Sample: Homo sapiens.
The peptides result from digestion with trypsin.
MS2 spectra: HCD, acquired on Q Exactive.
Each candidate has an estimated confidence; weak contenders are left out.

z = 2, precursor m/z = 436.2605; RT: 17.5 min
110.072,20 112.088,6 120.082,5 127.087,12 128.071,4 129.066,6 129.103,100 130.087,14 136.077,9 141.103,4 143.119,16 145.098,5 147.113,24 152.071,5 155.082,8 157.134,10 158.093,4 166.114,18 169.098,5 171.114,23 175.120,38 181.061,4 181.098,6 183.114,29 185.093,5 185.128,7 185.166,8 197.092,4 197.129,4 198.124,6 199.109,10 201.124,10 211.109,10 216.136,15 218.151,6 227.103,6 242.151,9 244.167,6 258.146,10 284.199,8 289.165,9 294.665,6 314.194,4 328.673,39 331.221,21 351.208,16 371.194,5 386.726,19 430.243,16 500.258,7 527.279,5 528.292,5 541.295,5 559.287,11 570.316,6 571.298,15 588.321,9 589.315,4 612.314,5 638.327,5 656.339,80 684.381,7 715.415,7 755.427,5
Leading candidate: VAIAADRR (confident, 99%)
Mods: none
Chemical formula: C36H66N14O11
Mass error: +3.3 ppm
Backbone bonds with an ion: 5 of 7
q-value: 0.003
Protein: Proteasome subunit beta type-3 (PSMB3, P49720)
Peptide ends: one end was not made by the enzyme
Labelled peaks: 175.12 -> y1; 171.11 -> b2; 331.22 -> y2; 386.73 -> y7++; 351.21 -> y6++; 143.12 -> a2; 571.30 -> y5-NH3; 588.32 -> y5; 284.20 -> b3; 684.38 -> y6-NH3; 500.26 -> y4-NH3; 570.32 -> y5-H2O; 112.09 -> Imm-R-NH3; 294.67 -> y5++; 371.19 -> internal IAAD; 541.30 -> b6; 158.09 -> y1-NH3; 314.19 -> y2-NH3